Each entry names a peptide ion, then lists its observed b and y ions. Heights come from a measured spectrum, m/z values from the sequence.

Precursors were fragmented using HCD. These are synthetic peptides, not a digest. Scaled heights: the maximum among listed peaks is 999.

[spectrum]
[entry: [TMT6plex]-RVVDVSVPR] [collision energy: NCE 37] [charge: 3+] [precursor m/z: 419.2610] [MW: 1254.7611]
|| m/z || intensidade || atribuição ||
|| 136.59 || 10 || y2++ ||
|| 175.12 || 280 || y1 ||
|| 193.64 || 230 || b1++ ||
|| 243.17 || 60 || b2++ ||
|| 272.17 || 340 || y2 ||
|| 292.71 || 60 || b3++ ||
|| 350.22 || 999 || b4++ ||
|| 371.24 || 100 || y3 ||
|| 386.27 || 40 || b1 ||
|| 399.76 || 100 || b5++ ||
|| 443.27 || 400 || b6++ ||
|| 458.27 || 579 || y4 ||
|| 492.81 || 90 || b7++ ||
|| 557.34 || 539 || y5 ||
|| 584.41 || 30 || b3 ||
|| 672.37 || 210 || y6 ||
|| 699.44 || 90 || b4 ||
|| 771.44 || 80 || y7 ||
|| 798.50 || 30 || b5 ||
|| 870.50 || 50 || y8 ||
|| 885.54 || 120 || b6 ||
|| 984.60 || 10 || b7 ||

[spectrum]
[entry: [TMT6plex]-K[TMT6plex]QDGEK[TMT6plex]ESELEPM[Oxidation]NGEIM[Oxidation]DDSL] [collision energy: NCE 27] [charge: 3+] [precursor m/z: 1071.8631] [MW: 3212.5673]
|| m/z || intensidade || atribuição ||
|| 219.13 || 13 || y2 ||
|| 358.25 || 13 || b2++ ||
|| 415.76 || 397 || b3++ ||
|| 508.79 || 26 || b5++ ||
|| 587.43 || 26 || b1 ||
|| 596.22 || 90 || y5 ||
|| 687.42 || 38 || b6++ ||
|| 709.31 || 64 || y6 ||
|| 751.94 || 77 || b7++ ||
|| 795.46 || 26 || b8++ ||
|| 830.51 || 51 || b3 ||
|| 859.98 || 115 || b9++ ||
|| 895.37 || 13 || y8 ||
|| 916.52 || 154 || b10++ ||
|| 981.04 || 999 || b11++ ||
|| 1009.41 || 13 || y9 ||
|| 1103.09 || 51 || b13++ ||
|| 1160.11 || 51 || b14++ ||
|| 1188.62 || 13 || b15++ ||
|| 1253.14 || 77 || b16++ ||
|| 1309.68 || 64 || b17++ ||

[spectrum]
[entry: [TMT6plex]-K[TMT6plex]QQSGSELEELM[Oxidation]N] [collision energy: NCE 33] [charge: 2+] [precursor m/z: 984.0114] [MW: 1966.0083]
|| m/z || intensidade || atribuição ||
|| 133.06 || 20 || y1 ||
|| 280.10 || 170 || y2 ||
|| 393.18 || 60 || y3 ||
|| 537.82 || 20 || b6++ ||
|| 587.43 || 70 || b1 ||
|| 602.34 || 220 || b7++ ||
|| 658.88 || 190 || b8++ ||
|| 715.49 || 30 || b2 ||
|| 723.40 || 440 || b9++ ||
|| 787.92 || 999 || b10++ ||
|| 843.55 || 40 || b3 ||
|| 844.47 || 400 || b11++ ||
|| 917.98 || 80 || b12++ ||
|| 930.58 || 30 || b4 ||
|| 987.60 || 20 || b5 ||
|| 1074.63 || 20 || b6 ||
|| 1203.67 || 70 || b7 ||
|| 1316.76 || 50 || b8 ||
|| 1445.80 || 50 || b9 ||
|| 1574.84 || 50 || b10 ||

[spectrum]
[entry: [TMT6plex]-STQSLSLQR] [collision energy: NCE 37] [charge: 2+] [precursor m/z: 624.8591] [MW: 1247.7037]
|| m/z || intensidade || atribuição ||
|| 175.12 || 999 || y1 ||
|| 303.18 || 70 || y2 ||
|| 317.20 || 170 || b1 ||
|| 416.26 || 60 || y3 ||
|| 418.25 || 110 || b2 ||
|| 503.29 || 130 || y4 ||
|| 546.31 || 220 || b3 ||
|| 633.34 || 440 || b4 ||
|| 703.41 || 160 || y6 ||
|| 746.42 || 300 || b5 ||
|| 831.47 || 130 || y7 ||
|| 833.46 || 549 || b6 ||
|| 932.52 || 220 || y8 ||
|| 946.54 || 170 || b7 ||
|| 1074.60 || 250 || b8 ||

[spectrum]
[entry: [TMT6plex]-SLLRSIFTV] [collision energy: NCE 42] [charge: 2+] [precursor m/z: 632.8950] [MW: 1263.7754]
|| m/z || intensidade || atribuição ||
|| 118.09 || 220 || y1 ||
|| 219.13 || 979 || y2 ||
|| 317.20 || 519 || b1 ||
|| 350.24 || 699 || b4++ ||
|| 393.76 || 420 || b5++ ||
|| 430.29 || 899 || b2 ||
|| 450.30 || 260 || b6++ ||
|| 523.83 || 480 || b7++ ||
|| 543.37 || 999 || b3 ||
|| 574.36 || 440 || b8++ ||
|| 835.50 || 220 || y7 ||
|| 948.59 || 280 || y8 ||

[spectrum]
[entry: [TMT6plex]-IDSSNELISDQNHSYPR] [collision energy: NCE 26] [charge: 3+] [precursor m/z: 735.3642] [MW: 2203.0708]
|| m/z || intensidade || atribuição ||
|| 175.12 || 90 || y1 ||
|| 272.17 || 609 || y2 ||
|| 330.17 || 150 || y5++ ||
|| 343.25 || 50 || b1 ||
|| 387.19 || 70 || y6++ ||
|| 435.24 || 290 || y3 ||
|| 451.22 || 290 || y7++ ||
|| 458.28 || 140 || b2 ||
|| 508.73 || 180 || y8++ ||
|| 522.27 || 440 || y4 ||
|| 545.31 || 60 || b3 ||
|| 552.25 || 639 || y9++ ||
|| 608.79 || 340 || y10++ ||
|| 632.35 || 120 || b4 ||
|| 659.33 || 230 || y5 ||
|| 665.33 || 180 || y11++ ||
|| 746.39 || 340 || b5 ||
|| 773.37 || 240 || y6 ||
|| 841.91 || 230 || b13++ ||
|| 873.91 || 70 || y15++ ||
|| 875.43 || 999 || b6 ||
|| 885.43 || 270 || b14++ ||
|| 901.43 || 150 || y7 ||
|| 966.96 || 250 || b15++ ||
|| 988.51 || 769 || b7 ||
|| 1015.49 || 30 || b16++ ||
|| 1016.45 || 240 || y8 ||
|| 1101.60 || 200 || b8 ||
|| 1103.49 || 819 || y9 ||
|| 1216.57 || 240 || y10 ||
|| 1303.66 || 90 || b10 ||
|| 1329.65 || 30 || y11 ||

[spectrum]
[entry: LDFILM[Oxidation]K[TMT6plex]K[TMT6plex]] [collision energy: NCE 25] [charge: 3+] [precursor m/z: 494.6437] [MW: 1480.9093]
|| m/z || intensidade || atribuição ||
|| 229.12 || 140 || b2 ||
|| 367.27 || 140 || y2++ ||
|| 376.19 || 250 || b3 ||
|| 376.28 || 110 || y1 ||
|| 440.79 || 410 || y3++ ||
|| 489.27 || 70 || b4 ||
|| 497.33 || 999 || y4++ ||
|| 553.87 || 320 || y5++ ||
|| 602.35 || 20 || b5 ||
|| 627.41 || 320 || y6++ ||
|| 684.92 || 200 || y7++ ||

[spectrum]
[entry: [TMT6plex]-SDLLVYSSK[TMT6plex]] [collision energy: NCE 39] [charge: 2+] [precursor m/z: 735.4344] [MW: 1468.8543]
|| m/z || intensidade || atribuição ||
|| 317.20 || 110 || b1 ||
|| 376.28 || 180 || y1 ||
|| 432.23 || 999 || b2 ||
|| 463.31 || 190 || y2 ||
|| 545.31 || 589 || b3 ||
|| 550.34 || 330 || y3 ||
|| 658.40 || 739 || b4 ||
|| 713.40 || 470 || y4 ||
|| 757.47 || 450 || b5 ||
|| 812.47 || 260 || y5 ||
|| 920.53 || 120 || b6 ||
|| 925.56 || 130 || y6 ||
|| 1007.56 || 40 || b7 ||
|| 1038.64 || 100 || y7 ||
|| 1094.59 || 10 || b8 ||
|| 1153.67 || 30 || y8 ||

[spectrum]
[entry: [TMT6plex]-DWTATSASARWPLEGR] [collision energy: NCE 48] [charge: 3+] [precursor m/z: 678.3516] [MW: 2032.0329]
|| m/z || intensidade || atribuição ||
|| 175.12 || 529 || y1 ||
|| 232.14 || 999 || y2 ||
|| 286.16 || 10 || y5++ ||
|| 345.20 || 889 || b1 ||
|| 361.18 || 130 || y3 ||
|| 457.25 || 30 || y7++ ||
|| 474.27 || 80 || y4 ||
|| 492.77 || 10 || y8++ ||
|| 531.28 || 260 || b2 ||
|| 536.29 || 20 || y9++ ||
|| 571.32 || 370 || y5 ||
|| 615.32 || 50 || y11++ ||
|| 632.32 || 320 || b3 ||
|| 638.83 || 50 || b10++ ||
|| 701.37 || 10 || y13++ ||
|| 703.36 || 190 || b4 ||
|| 757.40 || 120 || y6 ||
|| 804.41 || 90 || b5 ||
|| 844.93 || 10 || y15++ ||
|| 891.44 || 40 || b6 ||
|| 962.48 || 20 || b7 ||
|| 1049.51 || 20 || b8 ||
|| 1071.57 || 10 || y9 ||

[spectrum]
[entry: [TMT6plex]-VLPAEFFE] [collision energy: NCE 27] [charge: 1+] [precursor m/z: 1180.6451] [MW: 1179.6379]
|| m/z || intensidade || atribuição ||
|| 295.13 || 20 || y2 ||
|| 329.24 || 400 || b1 ||
|| 442.32 || 999 || b2 ||
|| 539.38 || 30 || b3 ||
|| 610.41 || 130 || b4 ||
|| 739.33 || 160 || y6 ||
|| 739.46 || 250 || b5 ||
|| 852.41 || 70 || y7 ||
|| 886.52 || 130 || b6 ||
|| 1033.59 || 40 || b7 ||

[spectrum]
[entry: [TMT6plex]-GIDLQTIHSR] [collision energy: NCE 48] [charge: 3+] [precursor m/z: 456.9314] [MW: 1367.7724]
|| m/z || intensidade || atribuição ||
|| 175.12 || 180 || y1 ||
|| 200.11 || 70 || y3++ ||
|| 262.15 || 160 || y2 ||
|| 287.19 || 240 || b1 ||
|| 399.21 || 160 || y3 ||
|| 400.28 || 210 || b2 ||
|| 512.29 || 50 || y4 ||
|| 515.30 || 999 || b3 ||
|| 613.34 || 50 || y5 ||
|| 628.39 || 60 || b4 ||
|| 756.45 || 20 || b5 ||

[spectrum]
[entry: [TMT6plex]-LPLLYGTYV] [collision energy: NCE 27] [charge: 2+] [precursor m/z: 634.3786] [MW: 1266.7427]
|| m/z || intensidade || atribuição ||
|| 118.09 || 10 || y1 ||
|| 281.15 || 599 || y2 ||
|| 343.25 || 130 || b1 ||
|| 382.20 || 30 || y3 ||
|| 439.22 || 40 || y4 ||
|| 553.39 || 120 || b3 ||
|| 602.28 || 50 || y5 ||
|| 666.48 || 999 || b4 ||
|| 829.54 || 390 || b5 ||
|| 886.56 || 360 || b6 ||
|| 987.61 || 719 || b7 ||
|| 1150.67 || 50 || b8 ||